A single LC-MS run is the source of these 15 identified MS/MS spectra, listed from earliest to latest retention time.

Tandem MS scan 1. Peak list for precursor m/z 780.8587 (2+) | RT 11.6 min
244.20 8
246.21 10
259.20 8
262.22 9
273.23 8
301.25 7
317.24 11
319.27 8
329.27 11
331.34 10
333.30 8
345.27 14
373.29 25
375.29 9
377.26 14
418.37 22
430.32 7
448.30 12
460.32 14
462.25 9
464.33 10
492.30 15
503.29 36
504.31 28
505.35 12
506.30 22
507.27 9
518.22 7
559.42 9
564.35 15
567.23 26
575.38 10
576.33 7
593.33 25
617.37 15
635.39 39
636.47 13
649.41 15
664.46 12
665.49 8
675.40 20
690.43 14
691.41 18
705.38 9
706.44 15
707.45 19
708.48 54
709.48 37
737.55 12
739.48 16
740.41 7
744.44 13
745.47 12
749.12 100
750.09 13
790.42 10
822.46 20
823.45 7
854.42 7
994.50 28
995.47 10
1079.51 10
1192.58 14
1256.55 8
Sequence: [+304.2054]-LSSDDGDSSAM[+15.9949]R
Assignment confidence: 0.90
Peak assignments: 375.29 (y3-H2O+) | 418.37 (b1+) | 462.25 (y4-H2O+) | 505.35 (b2+) | 564.35 (a3+) | 567.23 (y5+) | 707.45 (b4+) | 739.48 (y7+) | 740.41 (y7+ 13C) | 822.46 (b5+) | 823.45 (b5+ 13C) | 854.42 (y8+) | 994.50 (b7+) | 995.47 (b7+ 13C)

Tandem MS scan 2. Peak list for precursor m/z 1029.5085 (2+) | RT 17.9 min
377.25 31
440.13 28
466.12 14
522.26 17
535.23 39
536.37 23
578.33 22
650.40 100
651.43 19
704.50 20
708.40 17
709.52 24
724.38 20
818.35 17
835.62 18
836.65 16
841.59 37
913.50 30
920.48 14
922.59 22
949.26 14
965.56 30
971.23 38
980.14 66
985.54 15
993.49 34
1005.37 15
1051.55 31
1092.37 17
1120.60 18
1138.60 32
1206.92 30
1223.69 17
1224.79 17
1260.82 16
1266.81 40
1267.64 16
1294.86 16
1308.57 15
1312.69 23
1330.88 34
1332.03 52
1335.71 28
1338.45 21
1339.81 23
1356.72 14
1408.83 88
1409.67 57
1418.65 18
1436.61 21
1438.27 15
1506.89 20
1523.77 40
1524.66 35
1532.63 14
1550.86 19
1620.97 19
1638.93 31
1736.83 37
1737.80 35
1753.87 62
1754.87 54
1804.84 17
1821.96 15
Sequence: [+304.2054]-DDDGQSESQAVNGK[+304.2054]
Assignment confidence: 0.99
Peak assignments: 535.23 (b2+) | 650.40 (b3+) | 651.43 (b3+ 13C) | 704.50 (y4-NH3+) | 818.35 (b5-NH3+) | 835.62 (b5+) | 922.59 (b6+) | 1051.55 (b7+) | 1120.60 (b8-H2O+) | 1138.60 (b8+) | 1223.69 (y9+) | 1408.83 (y11+) | 1409.67 (y11+ 13C) | 1418.65 (b11-H2O+) | 1436.61 (b11+) | 1506.89 (y12-NH3+) | 1523.77 (y12+) | 1524.66 (y12+ 13C) | 1550.86 (b12+) | 1638.93 (y13+)

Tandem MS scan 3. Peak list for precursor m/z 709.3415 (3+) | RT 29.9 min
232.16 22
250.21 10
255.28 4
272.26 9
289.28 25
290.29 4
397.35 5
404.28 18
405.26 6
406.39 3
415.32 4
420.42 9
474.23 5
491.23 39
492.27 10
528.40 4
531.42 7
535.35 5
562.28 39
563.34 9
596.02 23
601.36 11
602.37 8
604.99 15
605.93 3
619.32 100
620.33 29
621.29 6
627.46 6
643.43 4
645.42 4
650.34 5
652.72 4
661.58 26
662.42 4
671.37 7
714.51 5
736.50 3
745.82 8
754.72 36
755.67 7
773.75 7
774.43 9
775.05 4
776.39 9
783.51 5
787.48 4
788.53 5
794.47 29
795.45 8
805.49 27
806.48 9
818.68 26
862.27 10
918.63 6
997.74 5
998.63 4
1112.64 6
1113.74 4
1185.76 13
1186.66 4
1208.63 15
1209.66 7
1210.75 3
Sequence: [+304.2054]-TEDGSPSTELVSGASDNR
Assignment confidence: 0.98
Peak assignments: 272.26 (y2-NH3+) | 289.28 (y2+) | 404.28 (y3+) | 405.26 (y3+ 13C) | 474.23 (y4-NH3+) | 491.23 (y4+) | 492.27 (y4+ 13C) | 535.35 (b2+) | 562.28 (y5+) | 563.34 (y5+ 13C) | 596.02 (b9-H2O++) | 601.36 (y6-H2O+) | 604.99 (b9++) | 619.32 (y6+) | 620.33 (y6+ 13C) | 650.34 (b3+) | 661.58 (b10++) | 754.72 (b12++) | 776.39 (b5-H2O+) | 794.47 (b5+) | 795.45 (b5+ 13C) | 805.49 (y8+) | 806.48 (y8+ 13C) | 818.68 (b14++) | 862.27 (b15++) | 918.63 (y9+) | 1208.63 (b9+) | 1209.66 (b9+ 13C)

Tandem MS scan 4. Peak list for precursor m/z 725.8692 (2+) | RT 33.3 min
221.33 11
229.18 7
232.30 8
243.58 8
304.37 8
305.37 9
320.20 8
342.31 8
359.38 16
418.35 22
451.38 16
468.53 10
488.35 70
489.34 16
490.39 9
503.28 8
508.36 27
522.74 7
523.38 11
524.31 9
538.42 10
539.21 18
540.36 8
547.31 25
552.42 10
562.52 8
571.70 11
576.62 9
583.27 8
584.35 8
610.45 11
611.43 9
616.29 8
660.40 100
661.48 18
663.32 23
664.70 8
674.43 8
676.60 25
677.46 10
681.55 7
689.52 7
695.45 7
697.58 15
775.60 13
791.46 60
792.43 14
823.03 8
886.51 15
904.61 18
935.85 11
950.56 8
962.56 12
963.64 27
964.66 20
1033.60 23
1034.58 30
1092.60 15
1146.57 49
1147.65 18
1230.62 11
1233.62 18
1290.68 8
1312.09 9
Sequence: [+304.2054]-LEEDGDELAR
Assignment confidence: 0.99
Peak assignments: 229.18 (y2-NH3+) | 342.31 (y3-NH3+) | 359.38 (y3+) | 418.35 (b1+) | 488.35 (y4+) | 489.34 (y4+ 13C) | 547.31 (b2+) | 660.40 (y6+) | 661.48 (y6+ 13C) | 676.60 (b3+) | 677.46 (b3+ 13C) | 775.60 (y7+) | 791.46 (b4+) | 792.43 (b4+ 13C) | 886.51 (y8-H2O+) | 904.61 (y8+) | 963.64 (b6+) | 964.66 (b6+ 13C) | 1033.60 (y9+) | 1092.60 (b7+)

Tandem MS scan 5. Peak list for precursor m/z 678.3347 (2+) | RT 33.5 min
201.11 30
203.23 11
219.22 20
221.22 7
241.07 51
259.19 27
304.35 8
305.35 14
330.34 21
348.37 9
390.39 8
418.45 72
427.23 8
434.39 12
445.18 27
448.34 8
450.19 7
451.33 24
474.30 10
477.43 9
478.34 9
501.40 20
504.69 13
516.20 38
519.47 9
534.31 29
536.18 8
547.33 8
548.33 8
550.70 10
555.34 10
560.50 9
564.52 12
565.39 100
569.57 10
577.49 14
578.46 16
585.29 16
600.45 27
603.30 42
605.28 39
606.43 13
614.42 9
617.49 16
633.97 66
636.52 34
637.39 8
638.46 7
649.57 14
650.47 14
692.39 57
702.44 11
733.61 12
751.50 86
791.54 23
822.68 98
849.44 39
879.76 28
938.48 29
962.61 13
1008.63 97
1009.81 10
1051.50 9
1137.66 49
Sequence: [+304.2054]-LM[+15.9949]VSAGEEEA
Assignment confidence: 0.99
Peak assignments: 219.22 (y2+) | 348.37 (y3+) | 390.39 (a1+) | 418.45 (b1+) | 534.31 (y5+) | 547.33 (b2-H2O+) | 565.39 (b2+) | 605.28 (y6+) | 606.43 (y6+ 13C) | 636.52 (a3+) | 692.39 (y7+) | 733.61 (b4-H2O+) | 751.50 (b4+) | 791.54 (y8+) | 822.68 (b5+) | 938.48 (y9+) | 1008.63 (b7+) | 1009.81 (b7+ 13C) | 1137.66 (b8+)

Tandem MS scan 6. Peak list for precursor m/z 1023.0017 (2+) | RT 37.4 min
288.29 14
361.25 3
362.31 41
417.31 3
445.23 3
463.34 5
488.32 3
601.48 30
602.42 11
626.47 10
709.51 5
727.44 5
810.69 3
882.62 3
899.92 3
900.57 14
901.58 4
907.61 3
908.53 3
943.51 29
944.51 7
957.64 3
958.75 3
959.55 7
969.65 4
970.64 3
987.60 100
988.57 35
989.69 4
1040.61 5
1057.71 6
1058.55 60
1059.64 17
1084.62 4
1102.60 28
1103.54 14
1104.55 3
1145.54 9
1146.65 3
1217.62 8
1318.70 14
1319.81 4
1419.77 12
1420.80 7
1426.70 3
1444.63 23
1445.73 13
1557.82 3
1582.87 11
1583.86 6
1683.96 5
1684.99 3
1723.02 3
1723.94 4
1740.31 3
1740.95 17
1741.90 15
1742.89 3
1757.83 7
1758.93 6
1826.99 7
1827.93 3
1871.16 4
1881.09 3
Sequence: [+304.2054]-GTYTTDDSPSDIAEIR
Assignment confidence: 0.99
Peak assignments: 288.29 (y2+) | 362.31 (b1+) | 417.31 (y3+) | 445.23 (b2-H2O+) | 463.34 (b2+) | 488.32 (y4+) | 601.48 (y5+) | 602.42 (y5+ 13C) | 626.47 (b3+) | 709.51 (b4-H2O+) | 727.44 (b4+) | 882.62 (y8-H2O+) | 900.57 (y8+) | 901.58 (y8+ 13C) | 943.51 (b6+) | 944.51 (b6+ 13C) | 969.65 (y9-H2O+) | 987.60 (y9+) | 988.57 (y9+ 13C) | 1040.61 (b7-H2O+) | 1058.55 (b7+) | 1059.64 (b7+ 13C) | 1084.62 (y10-H2O+) | 1102.60 (y10+) | 1103.54 (y10+ 13C) | 1145.54 (b8+) | 1146.65 (b8+ 13C) | 1217.62 (y11+) | 1318.70 (y12+) | 1319.81 (y12+ 13C) | 1419.77 (y13+) | 1420.80 (y13+ 13C) | 1426.70 (b11-H2O+) | 1444.63 (b11+) | 1445.73 (b11+ 13C) | 1557.82 (b12+) | 1582.87 (y14+) | 1583.86 (y14+ 13C) | 1683.96 (y15+) | 1684.99 (y15+ 13C) | 1757.83 (b14+) | 1758.93 (b14+ 13C) | 1871.16 (b15+)

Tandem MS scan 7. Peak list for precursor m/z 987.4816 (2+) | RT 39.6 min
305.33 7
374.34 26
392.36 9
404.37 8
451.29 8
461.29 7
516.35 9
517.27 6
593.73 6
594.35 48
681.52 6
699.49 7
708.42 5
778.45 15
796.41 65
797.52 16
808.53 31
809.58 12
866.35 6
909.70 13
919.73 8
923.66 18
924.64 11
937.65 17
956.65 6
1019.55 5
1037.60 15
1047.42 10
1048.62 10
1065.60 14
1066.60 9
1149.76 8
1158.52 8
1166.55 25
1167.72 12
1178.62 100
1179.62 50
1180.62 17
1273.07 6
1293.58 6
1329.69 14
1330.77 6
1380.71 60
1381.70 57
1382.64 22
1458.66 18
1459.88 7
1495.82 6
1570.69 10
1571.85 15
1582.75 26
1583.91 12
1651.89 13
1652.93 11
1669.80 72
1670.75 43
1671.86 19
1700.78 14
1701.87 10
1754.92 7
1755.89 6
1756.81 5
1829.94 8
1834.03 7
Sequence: [+304.2054]-SSDSDLQEYELEVR
Assignment confidence: 0.99
Peak assignments: 392.36 (b1+) | 451.29 (a2+) | 461.29 (b2-H2O+) | 516.35 (y4+) | 594.35 (b3+) | 681.52 (b4+) | 778.45 (b5-H2O+) | 796.41 (b5+) | 797.52 (b5+ 13C) | 808.53 (y6+) | 809.58 (y6+ 13C) | 937.65 (y7+) | 1019.55 (b7-H2O+) | 1037.60 (b7+) | 1065.60 (y8+) | 1066.60 (y8+ 13C) | 1166.55 (b8+) | 1167.72 (b8+ 13C) | 1178.62 (y9+) | 1179.62 (y9+ 13C) | 1293.58 (y10+) | 1329.69 (b9+) | 1330.77 (b9+ 13C) | 1380.71 (y11+) | 1381.70 (y11+ 13C) | 1458.66 (b10+) | 1495.82 (y12+) | 1571.85 (b11+) | 1582.75 (y13+) | 1583.91 (y13+ 13C) | 1700.78 (b12+) | 1701.87 (b12+ 13C)

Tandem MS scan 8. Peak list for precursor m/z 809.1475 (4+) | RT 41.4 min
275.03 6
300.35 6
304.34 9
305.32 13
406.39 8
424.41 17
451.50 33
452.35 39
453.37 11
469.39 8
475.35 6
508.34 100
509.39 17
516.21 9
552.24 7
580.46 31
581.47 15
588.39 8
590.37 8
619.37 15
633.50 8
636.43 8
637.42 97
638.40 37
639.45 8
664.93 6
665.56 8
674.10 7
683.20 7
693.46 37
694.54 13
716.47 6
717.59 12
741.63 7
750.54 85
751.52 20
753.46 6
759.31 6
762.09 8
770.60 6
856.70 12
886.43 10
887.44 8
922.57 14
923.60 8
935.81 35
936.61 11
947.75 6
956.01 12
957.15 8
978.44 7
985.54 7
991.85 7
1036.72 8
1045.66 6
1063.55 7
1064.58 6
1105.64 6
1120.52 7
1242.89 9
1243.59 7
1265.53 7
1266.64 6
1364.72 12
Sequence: [+304.2054]-TC[+57.0215]AIGDGGNDVSM[+15.9949]IQAADC[+57.0215]GIGIEGK[+304.2054]
Assignment confidence: 0.90
Peak assignments: 406.39 (b1+) | 451.50 (y1+) | 508.34 (y2+) | 509.39 (y2+ 13C) | 619.37 (b3-H2O+ or y3-H2O+) | 637.42 (y3+ or b3+) | 750.54 (y4+ or b4+) | 762.09 (y12++) | 856.70 (b14++) | 922.57 (b6+) | 923.60 (b6+ 13C) | 935.81 (y15++) | 956.01 (b16++) | 1036.72 (b8+) | 1242.89 (y22++ or b22++) | 1265.53 (b10+) | 1266.64 (b10+ 13C) | 1364.72 (b11+)

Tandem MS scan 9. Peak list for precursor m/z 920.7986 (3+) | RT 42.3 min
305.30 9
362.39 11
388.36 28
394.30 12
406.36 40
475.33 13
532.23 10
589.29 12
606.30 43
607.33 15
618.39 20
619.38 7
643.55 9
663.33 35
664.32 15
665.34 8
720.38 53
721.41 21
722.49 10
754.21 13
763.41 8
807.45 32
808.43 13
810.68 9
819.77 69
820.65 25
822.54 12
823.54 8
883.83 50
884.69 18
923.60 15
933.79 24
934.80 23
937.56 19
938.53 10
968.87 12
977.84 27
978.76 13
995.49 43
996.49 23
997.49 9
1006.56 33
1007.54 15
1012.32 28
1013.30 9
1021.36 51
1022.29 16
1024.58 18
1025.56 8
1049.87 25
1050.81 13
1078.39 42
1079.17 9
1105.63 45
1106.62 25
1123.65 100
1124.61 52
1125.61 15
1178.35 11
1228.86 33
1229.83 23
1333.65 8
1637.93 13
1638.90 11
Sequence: [+304.2054]-TPDGFDSVPLK[+304.2054]TSSGGPDM[+15.9949]DL
Assignment confidence: 0.99
Peak assignments: 394.30 (y3+) | 406.36 (b1+) | 475.33 (a2+) | 606.30 (y5+) | 607.33 (y5+ 13C) | 618.39 (b3+) | 619.38 (b3+ 13C) | 663.33 (y6+) | 664.32 (y6+ 13C) | 720.38 (y7+) | 721.41 (y7+ 13C) | 807.45 (y8+) | 808.43 (y8+ 13C) | 810.68 (y13-H2O++) | 819.77 (y13++) | 822.54 (b5+) | 823.54 (b5+ 13C) | 883.83 (b11++) | 937.56 (b6+) | 938.53 (b6+ 13C) | 977.84 (b13++) | 995.49 (y10+) | 996.49 (y10+ 13C) | 1006.56 (b7-H2O+) | 1007.54 (b7-H2O+ 13C) | 1012.32 (b14-H2O++) | 1021.36 (b14++) | 1024.58 (b7+) | 1025.56 (b7+ 13C) | 1049.87 (b15++) | 1078.39 (b16++) | 1105.63 (b8-H2O+) | 1106.62 (b8-H2O+ 13C) | 1123.65 (b8+) | 1124.61 (b8+ 13C) | 1178.35 (y20++) | 1333.65 (b10+) | 1637.93 (y13+) | 1638.90 (y13+ 13C)

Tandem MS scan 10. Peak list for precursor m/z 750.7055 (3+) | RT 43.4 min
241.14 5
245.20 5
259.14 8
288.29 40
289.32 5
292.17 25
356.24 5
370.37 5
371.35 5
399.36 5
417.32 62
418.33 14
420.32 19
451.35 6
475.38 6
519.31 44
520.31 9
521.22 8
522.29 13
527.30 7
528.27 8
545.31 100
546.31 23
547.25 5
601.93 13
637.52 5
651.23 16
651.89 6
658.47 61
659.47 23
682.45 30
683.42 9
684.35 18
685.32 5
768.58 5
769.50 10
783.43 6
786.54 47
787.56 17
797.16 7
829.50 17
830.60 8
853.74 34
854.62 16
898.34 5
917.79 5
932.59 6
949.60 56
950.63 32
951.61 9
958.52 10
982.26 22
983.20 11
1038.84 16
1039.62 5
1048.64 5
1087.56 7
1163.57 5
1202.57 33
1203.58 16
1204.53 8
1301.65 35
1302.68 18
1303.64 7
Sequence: [+304.2054]-DVYM[+15.9949]EEDVYQLQELR
Assignment confidence: 0.90
Peak assignments: 288.29 (y2+) | 399.36 (y3-H2O+) | 417.32 (y3+) | 418.33 (y3+ 13C) | 420.32 (b1+) | 475.38 (y7++) | 519.31 (b2+) | 520.31 (b2+ 13C) | 527.30 (y4-H2O+) | 528.27 (y4-NH3+) | 545.31 (y4+) | 546.31 (y4+ 13C) | 601.93 (b7++) | 651.23 (b8++) | 658.47 (y5+) | 659.47 (y5+ 13C) | 682.45 (b3+) | 683.42 (b3+ 13C) | 768.58 (y6-H2O+) | 769.50 (y6-NH3+) | 786.54 (y6+) | 787.56 (y6+ 13C) | 797.16 (b10++) | 829.50 (b4+) | 830.60 (b4+ 13C) | 853.74 (b11++) | 932.59 (y7-NH3+) | 949.60 (y7+) | 950.63 (y7+ 13C) | 958.52 (b5+) | 982.26 (b13++) | 1038.84 (b14++) | 1048.64 (y8+) | 1087.56 (b6+) | 1163.57 (y9+) | 1202.57 (b7+) | 1203.58 (b7+ 13C) | 1301.65 (b8+) | 1302.68 (b8+ 13C)

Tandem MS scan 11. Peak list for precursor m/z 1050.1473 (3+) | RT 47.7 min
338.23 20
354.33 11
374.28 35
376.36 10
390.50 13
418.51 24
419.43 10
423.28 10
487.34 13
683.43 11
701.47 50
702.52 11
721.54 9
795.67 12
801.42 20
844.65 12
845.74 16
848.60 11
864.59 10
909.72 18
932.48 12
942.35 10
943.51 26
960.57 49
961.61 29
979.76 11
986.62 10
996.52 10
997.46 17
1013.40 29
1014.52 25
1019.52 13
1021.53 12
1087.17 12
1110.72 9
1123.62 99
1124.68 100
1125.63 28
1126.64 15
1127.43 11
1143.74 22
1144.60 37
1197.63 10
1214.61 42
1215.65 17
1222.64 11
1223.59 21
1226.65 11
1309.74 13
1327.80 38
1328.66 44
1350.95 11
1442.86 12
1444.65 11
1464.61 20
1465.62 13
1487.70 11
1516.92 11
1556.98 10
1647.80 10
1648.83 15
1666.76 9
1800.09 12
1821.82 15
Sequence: [+304.2054]-C[+57.0215]ISDESFALDNQNQVYC[+57.0215]VTDFYR
Assignment confidence: 0.99
Peak assignments: 338.23 (y2+) | 683.43 (y5-H2O+) | 701.47 (y5+) | 702.52 (y5+ 13C) | 909.72 (b5+) | 943.51 (y7-NH3+) | 960.57 (y7+) | 961.61 (y7+ 13C) | 996.52 (b6+) | 1123.62 (y8+) | 1143.74 (b7+) | 1214.61 (b8+) | 1215.65 (b8+ 13C) | 1222.64 (y9+) | 1309.74 (b9-H2O+) | 1327.80 (b9+) | 1350.95 (y10+) | 1442.86 (b10+) | 1464.61 (y11+) | 1465.62 (y11+ 13C) | 1487.70 (b22++) | 1556.98 (b11+) | 1821.82 (y14+)

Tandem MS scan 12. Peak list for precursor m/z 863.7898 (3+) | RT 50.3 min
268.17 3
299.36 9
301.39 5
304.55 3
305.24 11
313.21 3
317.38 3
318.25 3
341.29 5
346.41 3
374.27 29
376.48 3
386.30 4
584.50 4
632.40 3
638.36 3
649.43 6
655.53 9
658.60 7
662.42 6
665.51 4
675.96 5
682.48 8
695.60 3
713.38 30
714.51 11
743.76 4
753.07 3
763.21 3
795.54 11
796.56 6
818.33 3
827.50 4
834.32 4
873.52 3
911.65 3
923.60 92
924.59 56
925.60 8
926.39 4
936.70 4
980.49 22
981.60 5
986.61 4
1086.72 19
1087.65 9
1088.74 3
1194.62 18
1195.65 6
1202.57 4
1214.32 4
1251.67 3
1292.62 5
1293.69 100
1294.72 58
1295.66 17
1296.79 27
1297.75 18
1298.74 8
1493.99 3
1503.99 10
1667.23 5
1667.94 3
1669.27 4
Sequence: [+304.2054]-DDFLGQVDVPLYPLPTENPR
Assignment confidence: 0.90
Peak assignments: 386.30 (y3+) | 682.48 (b3+) | 713.38 (y6+) | 714.51 (y6+ 13C) | 795.54 (b4+) | 796.56 (b4+ 13C) | 873.52 (b13-H2O++) | 923.60 (y8+) | 924.59 (y8+ 13C) | 980.49 (b6+) | 981.60 (b6+ 13C) | 1086.72 (y9+) | 1087.65 (y9+ 13C) | 1194.62 (b8+) | 1195.65 (b8+ 13C) | 1293.69 (b9+) | 1294.72 (b9+ 13C) | 1296.79 (y11+) | 1297.75 (y11+ 13C) | 1503.99 (b11+)

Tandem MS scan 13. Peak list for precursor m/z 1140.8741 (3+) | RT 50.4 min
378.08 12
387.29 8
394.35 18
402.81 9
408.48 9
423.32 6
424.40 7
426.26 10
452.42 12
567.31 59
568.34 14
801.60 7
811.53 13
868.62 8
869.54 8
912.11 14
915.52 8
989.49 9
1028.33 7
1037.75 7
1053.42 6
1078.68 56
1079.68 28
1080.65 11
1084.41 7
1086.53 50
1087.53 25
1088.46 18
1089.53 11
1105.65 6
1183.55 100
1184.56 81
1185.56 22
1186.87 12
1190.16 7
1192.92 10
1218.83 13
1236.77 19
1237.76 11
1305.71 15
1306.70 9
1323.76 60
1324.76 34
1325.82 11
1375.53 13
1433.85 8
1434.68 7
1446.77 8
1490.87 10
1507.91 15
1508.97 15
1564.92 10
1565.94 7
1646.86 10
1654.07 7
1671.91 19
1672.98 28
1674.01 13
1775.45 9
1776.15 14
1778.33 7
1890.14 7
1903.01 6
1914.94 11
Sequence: [+304.2054]-FDPFGPIGTSPSGPNPDHLPPPGYDDM[+15.9949]YL
Assignment confidence: 0.98
Peak assignments: 424.40 (a1+) | 452.42 (b1+) | 567.31 (b2+) | 568.34 (b2+ 13C) | 811.53 (b4+) | 868.62 (b5+) | 989.49 (y8+) | 1078.68 (b7+) | 1079.68 (b7+ 13C) | 1086.53 (y9+) | 1087.53 (y9+ 13C) | 1183.55 (y10+) | 1184.56 (y10+ 13C) | 1218.83 (b9-H2O+) | 1236.77 (b9+) | 1237.76 (b9+ 13C) | 1305.71 (y25++ or b10-H2O+) | 1323.76 (b10+) | 1324.76 (b10+ 13C) | 1375.53 (b24++) | 1433.85 (y12+) | 1434.68 (y12+ 13C) | 1507.91 (b12+) | 1508.97 (b12+ 13C) | 1564.92 (b13+) | 1565.94 (b13+ 13C)

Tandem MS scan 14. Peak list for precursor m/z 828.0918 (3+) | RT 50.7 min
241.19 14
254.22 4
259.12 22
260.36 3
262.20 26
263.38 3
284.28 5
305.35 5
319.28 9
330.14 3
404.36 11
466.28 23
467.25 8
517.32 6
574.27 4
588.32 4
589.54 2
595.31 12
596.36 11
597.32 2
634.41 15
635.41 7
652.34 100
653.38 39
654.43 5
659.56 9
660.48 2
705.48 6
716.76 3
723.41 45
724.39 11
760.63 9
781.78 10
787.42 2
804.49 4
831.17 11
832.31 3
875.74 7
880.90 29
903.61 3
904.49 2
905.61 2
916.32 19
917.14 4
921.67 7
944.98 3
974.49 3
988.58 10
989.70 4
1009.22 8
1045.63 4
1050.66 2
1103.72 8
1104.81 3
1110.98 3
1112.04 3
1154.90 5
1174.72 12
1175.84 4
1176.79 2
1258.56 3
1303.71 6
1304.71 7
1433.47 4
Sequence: [+304.2054]-VLAATDLDAEEEVVAGEFGSR
Assignment confidence: 0.99
Peak assignments: 262.20 (y2+) | 319.28 (y3+) | 404.36 (b1+) | 466.28 (y4+) | 467.25 (y4+ 13C) | 595.31 (y5+) | 634.41 (y6-H2O+) | 652.34 (y6+) | 653.38 (y6+ 13C) | 659.56 (b4+) | 660.48 (b4+ 13C) | 705.48 (y7-H2O+) | 723.41 (y7+) | 724.39 (y7+ 13C) | 760.63 (b5+) | 781.78 (b12++) | 831.17 (b13++) | 880.90 (b14++) | 916.32 (b15++) | 921.67 (y9+) | 974.49 (y19-H2O++) | 988.58 (b7+) | 989.70 (b7+ 13C) | 1009.22 (b17++) | 1050.66 (y10+) | 1103.72 (b8+) | 1104.81 (b8+ 13C) | 1174.72 (b9+) | 1175.84 (b9+ 13C) | 1303.71 (b10+)

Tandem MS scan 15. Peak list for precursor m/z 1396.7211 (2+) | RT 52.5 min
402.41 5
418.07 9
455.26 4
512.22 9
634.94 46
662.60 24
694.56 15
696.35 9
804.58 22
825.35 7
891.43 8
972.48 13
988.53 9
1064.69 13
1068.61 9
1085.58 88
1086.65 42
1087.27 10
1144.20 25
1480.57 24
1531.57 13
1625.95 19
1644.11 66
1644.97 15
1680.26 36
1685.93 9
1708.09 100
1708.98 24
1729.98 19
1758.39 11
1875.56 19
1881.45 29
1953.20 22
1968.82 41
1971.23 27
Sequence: [+42.0106]-ADLLGSILSSM[+15.9949]EK[+304.2054]PPSLGDQESR
Assignment confidence: 0.90
Peak assignments: 455.26 (b4+) | 512.22 (b5+) | 694.56 (b7-H2O+) | 804.58 (y7+) | 825.35 (b8+) | 891.43 (y8+) | 988.53 (y9+) | 1068.61 (y10-NH3+) | 1085.58 (y10+) | 1086.65 (y10+ 13C) | 1708.09 (b13+) | 1708.98 (b13+ 13C) | 1971.23 (b16-H2O+)

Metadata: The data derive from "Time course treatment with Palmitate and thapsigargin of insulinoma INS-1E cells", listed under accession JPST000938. The sample was sourced from Rattus rattus. Conditions of this sample: material: INS-1E insulinoma cells; strain: INS-1E. Cleavage enzyme: trypsin. Instrument: LTQ Orbitrap Velos, CID. Fragment masses are of low resolution, good to about 0.5 m/z.